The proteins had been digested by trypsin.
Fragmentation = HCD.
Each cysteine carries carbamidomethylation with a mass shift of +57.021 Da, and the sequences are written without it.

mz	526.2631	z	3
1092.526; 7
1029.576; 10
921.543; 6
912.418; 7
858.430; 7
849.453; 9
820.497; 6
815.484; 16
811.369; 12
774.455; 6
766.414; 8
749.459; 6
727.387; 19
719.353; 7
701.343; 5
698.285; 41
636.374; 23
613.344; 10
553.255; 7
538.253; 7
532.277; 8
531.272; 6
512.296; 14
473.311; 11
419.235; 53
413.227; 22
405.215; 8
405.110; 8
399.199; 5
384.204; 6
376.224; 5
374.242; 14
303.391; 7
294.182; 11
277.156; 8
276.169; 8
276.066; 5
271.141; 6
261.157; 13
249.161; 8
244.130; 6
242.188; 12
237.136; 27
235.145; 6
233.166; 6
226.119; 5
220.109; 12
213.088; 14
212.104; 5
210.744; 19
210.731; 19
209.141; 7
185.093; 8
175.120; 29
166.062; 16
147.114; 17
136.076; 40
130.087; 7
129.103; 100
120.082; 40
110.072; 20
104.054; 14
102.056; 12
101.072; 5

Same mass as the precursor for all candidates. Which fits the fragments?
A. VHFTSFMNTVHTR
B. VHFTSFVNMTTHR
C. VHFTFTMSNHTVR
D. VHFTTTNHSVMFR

Chosen: A (VHFTSFMNTVHTR).

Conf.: 99%
What each peak is: {"104.054": "Imm-M", "110.072": "Imm-H", "120.082": "Imm-F", "175.120": "y1", "209.141": "a2", "237.136": "b2", "276.169": "y2", "384.204": "b3", "413.227": "y3", "512.296": "y4", "538.253": "y9-NH3^2+", "613.344": "y5", "701.343": "b6-H2O", "719.353": "b6", "727.387": "y6", "858.430": "y7", "1092.526": "y9"}